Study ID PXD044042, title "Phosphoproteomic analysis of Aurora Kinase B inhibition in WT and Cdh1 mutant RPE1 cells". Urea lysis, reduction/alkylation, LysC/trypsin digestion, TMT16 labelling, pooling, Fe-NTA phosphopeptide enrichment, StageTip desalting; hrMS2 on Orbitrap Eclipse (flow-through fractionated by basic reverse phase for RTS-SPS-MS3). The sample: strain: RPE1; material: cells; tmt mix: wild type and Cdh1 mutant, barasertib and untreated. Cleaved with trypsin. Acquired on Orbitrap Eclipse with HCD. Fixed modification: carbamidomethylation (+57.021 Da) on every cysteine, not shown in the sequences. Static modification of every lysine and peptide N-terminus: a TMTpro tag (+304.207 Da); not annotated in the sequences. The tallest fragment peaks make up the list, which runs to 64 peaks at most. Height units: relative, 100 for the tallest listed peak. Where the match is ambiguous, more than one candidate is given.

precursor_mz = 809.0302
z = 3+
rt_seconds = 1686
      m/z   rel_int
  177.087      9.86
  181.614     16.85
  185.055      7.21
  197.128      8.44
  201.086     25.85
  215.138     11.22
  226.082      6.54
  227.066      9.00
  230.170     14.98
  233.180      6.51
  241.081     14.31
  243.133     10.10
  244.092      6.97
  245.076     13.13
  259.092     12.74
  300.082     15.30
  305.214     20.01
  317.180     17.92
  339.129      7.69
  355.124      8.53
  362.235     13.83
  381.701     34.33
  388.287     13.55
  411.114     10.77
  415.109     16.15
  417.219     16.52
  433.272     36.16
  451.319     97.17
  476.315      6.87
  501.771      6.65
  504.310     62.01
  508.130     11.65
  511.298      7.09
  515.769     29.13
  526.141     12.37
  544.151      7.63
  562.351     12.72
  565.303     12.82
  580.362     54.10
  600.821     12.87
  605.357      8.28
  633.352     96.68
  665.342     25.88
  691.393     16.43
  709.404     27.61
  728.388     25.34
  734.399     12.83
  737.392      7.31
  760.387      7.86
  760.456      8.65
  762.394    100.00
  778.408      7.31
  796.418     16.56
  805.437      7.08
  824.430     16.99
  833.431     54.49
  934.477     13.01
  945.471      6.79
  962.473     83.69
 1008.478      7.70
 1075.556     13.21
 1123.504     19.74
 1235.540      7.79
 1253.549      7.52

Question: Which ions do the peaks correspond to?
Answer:
| m/z | ion |
|---|---|
| 451.319 | y1 |
| 580.362 | y2 |
| 709.404 | y3 |
| 824.430 | y4 |
| 362.235 | b1 |
| 433.272 | b2 |
| 504.310 | b3 |
| 633.352 | b4 |
| 762.394 | b5 |
| 833.431 | b6 |
| 962.473 | b7 |
| 1075.556 | b8 |
| 562.351 | y2-H2O |
| 691.393 | y3-H2O |
| 1008.478 | y6-H3PO4 |
| 1123.504 | y7-H3PO4 |
| 476.315 | a3 |
| 605.357 | a4 |
| 734.399 | a5 |
| 805.437 | a6 |
| 934.477 | a7 |
| 201.086 | internal-AE |
| 215.138 | internal-EL-CO |
| 227.066 | internal-ED-H2O |
| 241.081 | internal-EE-H2O |
| 243.133 | internal-EL |
| 245.076 | internal-ED |
| 259.092 | internal-EE |
| 305.214 | whole tag |

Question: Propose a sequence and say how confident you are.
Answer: GAAEEAELEDS(+79.97)DDEEK
Confidence: almost certain, 99%

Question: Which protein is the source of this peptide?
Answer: Tuftelin-interacting protein 11 (TFIP11, Q9UBB9), residues 88 to 103.

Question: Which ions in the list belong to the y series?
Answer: y1, y2, y3 and y4.